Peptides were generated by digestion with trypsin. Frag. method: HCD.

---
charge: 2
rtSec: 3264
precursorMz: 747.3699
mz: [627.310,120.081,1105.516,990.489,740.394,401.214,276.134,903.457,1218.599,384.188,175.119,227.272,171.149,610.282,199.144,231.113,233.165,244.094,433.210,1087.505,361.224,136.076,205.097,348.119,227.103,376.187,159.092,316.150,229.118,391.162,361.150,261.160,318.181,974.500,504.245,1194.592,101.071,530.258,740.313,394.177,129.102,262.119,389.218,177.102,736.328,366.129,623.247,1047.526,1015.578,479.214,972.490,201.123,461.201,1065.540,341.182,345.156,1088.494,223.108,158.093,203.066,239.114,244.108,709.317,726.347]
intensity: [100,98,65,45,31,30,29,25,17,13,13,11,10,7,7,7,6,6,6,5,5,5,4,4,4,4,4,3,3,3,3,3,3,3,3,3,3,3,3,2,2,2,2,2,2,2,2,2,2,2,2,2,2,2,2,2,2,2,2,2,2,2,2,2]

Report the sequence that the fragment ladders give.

Neutral precursor mass: 1492.725 Da, from m/z 747.3699 at charge 2+.

The y ladder begins at 19.018 (water plus a proton) and is read from the C-terminus:
y1 175.119: +156.101 = R
y3 401.214: +226.095 = a gap (could be E + P, in either order)
y4 530.258: +129.044 = E
y5 627.310: +97.052 = P
y6 740.394: +113.084 = L/I
y7 903.457: +163.063 = Y
y8 990.489: +87.032 = S
y9 1105.516: +115.027 = D
y10 1218.599: +113.083 = L/I
Beyond the last y ion, up to the whole peptide (MH+): 275.13 = a gap (could be F + Q, or K + M(+15.99), in either order)

b ions read from the N-terminal end; the starting point is a proton (1.007):
b(n) 276.134: +275.127 = a gap (could be F + Q, or K + M(+15.99), in either order)
b(n) 389.218: +113.084 = L/I
b(n) 504.245: +115.027 = D

So far the sequence reads [275.127]LDSYLPE[226.095]R, with masses in place of the unread parts. Leu and Ile weigh the same, so both are written L.

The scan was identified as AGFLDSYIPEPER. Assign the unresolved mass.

- AGF: calculated 275.127, observed 275.127
- PE: calculated 226.095, observed 226.095
Whole peptide: calculated 1492.720 Da, measured 1492.725.

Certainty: very strong, 99%
Annotated peaks: a2 = 101.071; Imm-F = 120.081; Imm-Y = 136.076; y1-NH3 = 158.093; y1 = 175.119; internal GF-CO = 177.102; internal LD-CO = 201.123; internal DS = 203.066; internal GF = 205.097; internal PE = 227.103; internal LD = 229.118; internal FL-CO = 233.165; internal FL = 261.160; b3 = 276.134; internal LDS = 316.150; internal GFL = 318.181; internal DSY-H2O = 348.119; a4 = 361.224; internal DSY = 366.129; internal FLD = 376.187; y3-NH3 = 384.188; b4 = 389.218; y3 = 401.214; internal GFLD = 433.210; internal LDSY = 479.214; b5 = 504.245; y4 = 530.258; y5-NH3 = 610.282; y5 = 627.310; b7-H2O = 736.328; y6 = 740.394; y7 = 903.457; y8 = 990.489; y9-H2O = 1087.505; y9-NH3 = 1088.494; y9 = 1105.516; y10 = 1218.599